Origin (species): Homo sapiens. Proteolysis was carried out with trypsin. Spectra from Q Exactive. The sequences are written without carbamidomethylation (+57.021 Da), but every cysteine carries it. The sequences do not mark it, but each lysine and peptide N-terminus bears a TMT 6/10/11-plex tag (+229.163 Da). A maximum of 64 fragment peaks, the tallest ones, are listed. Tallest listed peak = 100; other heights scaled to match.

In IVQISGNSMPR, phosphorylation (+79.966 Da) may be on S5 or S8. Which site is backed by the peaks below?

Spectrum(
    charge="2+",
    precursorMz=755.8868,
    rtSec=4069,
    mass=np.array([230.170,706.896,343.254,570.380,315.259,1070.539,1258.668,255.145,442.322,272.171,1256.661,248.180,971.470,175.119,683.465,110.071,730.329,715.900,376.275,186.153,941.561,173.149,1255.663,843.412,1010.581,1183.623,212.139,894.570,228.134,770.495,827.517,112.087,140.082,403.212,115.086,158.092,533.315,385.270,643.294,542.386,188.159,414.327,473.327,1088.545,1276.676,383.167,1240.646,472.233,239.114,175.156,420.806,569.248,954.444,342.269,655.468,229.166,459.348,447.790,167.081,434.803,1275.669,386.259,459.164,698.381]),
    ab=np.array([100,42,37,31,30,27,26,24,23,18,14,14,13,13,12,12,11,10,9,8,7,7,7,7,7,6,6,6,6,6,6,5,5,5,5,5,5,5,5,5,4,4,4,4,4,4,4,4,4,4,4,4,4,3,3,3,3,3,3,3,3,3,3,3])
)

Take b5+ at 770.495, b6+ at 827.517 and b7+ at 941.561: this evidence fits S8 and not S5. Site assignment: S8 (IVQISGNS[Phospho]MPR).

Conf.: 99%
Interpreted peaks: 230.170 is cleaved tag, 706.896 is precursor-H3PO4++, 343.254 is b1+, 570.380 is b3+, 315.259 is a1+, 1070.539 is y10-H3PO4+, 255.145 is y2-NH3+, 442.322 is b2+, 272.171 is y2+, 971.470 is y9-H3PO4+, 175.119 is y1+, 683.465 is b4+, 730.329 is y7-H3PO4+, 941.561 is b7+, 843.412 is y8-H3PO4+, 1010.581 is b8-H3PO4+, 228.134 is int VQ, 770.495 is b5+, 827.517 is b6+, 112.087 is immonium R-NH3, 403.212 is y3+, 158.092 is y1-NH3+, 643.294 is y6-H3PO4+, 542.386 is a3+, 414.327 is a2+, 472.233 is y4-H3PO4+, 655.468 is a4+